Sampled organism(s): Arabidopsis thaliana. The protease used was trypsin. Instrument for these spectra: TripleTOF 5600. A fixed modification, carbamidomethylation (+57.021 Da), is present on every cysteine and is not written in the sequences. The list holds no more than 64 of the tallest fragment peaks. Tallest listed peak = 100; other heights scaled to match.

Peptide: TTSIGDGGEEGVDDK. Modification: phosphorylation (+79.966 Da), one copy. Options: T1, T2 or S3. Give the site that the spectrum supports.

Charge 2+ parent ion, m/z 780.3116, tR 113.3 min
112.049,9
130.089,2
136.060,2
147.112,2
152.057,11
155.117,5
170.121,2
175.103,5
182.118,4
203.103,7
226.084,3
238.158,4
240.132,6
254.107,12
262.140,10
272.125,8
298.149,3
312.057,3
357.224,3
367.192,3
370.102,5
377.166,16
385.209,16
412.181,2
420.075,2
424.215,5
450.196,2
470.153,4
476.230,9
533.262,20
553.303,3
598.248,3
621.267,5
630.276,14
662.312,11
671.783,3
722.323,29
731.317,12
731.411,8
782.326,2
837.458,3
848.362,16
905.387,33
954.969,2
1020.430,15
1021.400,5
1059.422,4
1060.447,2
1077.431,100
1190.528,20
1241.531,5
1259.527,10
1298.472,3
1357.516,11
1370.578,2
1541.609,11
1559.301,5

TTS[+79.9663]IGDGGEEGVDDK, modified at S3. Evidence: b2 at 203.103 and y13 at 1357.516. Fits S3. Does not fit T2. For b2 at 203.103 and y13 at 1357.516, S3 gives a match and placement on T1 gives none.

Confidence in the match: high, 99%
Fragment assignments: 147.112 (y1), 203.103 (b2), 262.140 (y2), 272.125 (b3-H3PO4), 370.102 (b3), 377.166 (y3), 385.209 (b4-H3PO4), 476.230 (y4), 533.262 (y5), 630.276 (y13-H3PO4^2), 731.317 (parent-H3PO4^2), 848.362 (y8), 905.387 (y9), 1059.422 (y11-H2O), 1077.431 (y11), 1190.528 (y12), 1259.527 (y13-H3PO4), 1298.472 (b13), 1357.516 (y13)